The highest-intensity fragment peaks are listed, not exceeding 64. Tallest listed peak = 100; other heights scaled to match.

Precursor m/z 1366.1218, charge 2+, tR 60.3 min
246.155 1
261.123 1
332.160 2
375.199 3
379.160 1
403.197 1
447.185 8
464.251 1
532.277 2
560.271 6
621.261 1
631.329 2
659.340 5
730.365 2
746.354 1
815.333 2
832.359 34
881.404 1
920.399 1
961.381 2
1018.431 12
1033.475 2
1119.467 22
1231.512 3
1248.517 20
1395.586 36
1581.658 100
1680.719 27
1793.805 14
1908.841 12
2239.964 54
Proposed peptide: GLSYAPYADLVWFETGEPNMDEAR [99%]
Modified residues: none; Calculated monoisotopic mass: 2730.2272 Da; Precursor mass error: +0.7 ppm; Intensity explained: 96%; Bond coverage: 13 of 23
Fragment assignments:
- 1581.658: y13
- 2239.964: y19
- 1395.586: y12
- 832.359: y7
- 1680.719: y14
- 1119.467: y10
- 1248.517: y11
- 1793.805: y15
- 1908.841: y16
- 1018.431: y9
- 447.185: int PYAD
- 560.271: int PYADL
- 659.340: int PYADLV
- 375.199: y3
- 1231.512: y11-NH3
- 815.333: y7-NH3
- 332.160: int YAP
- 920.399: b9-H2O
- 403.197: b4-H2O
- 621.261: y5
- 261.123: int PY
- 246.155: y2

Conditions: The sample under study is from Polytomella sp. SAG 198.80. Experimental condition: strain: SAG 198.80; material: cells; medium: HBP medium with butyrate (1 gC/L); time: exponential growth phase. The protease here was trypsin. Spectrometer: Q Exactive HF.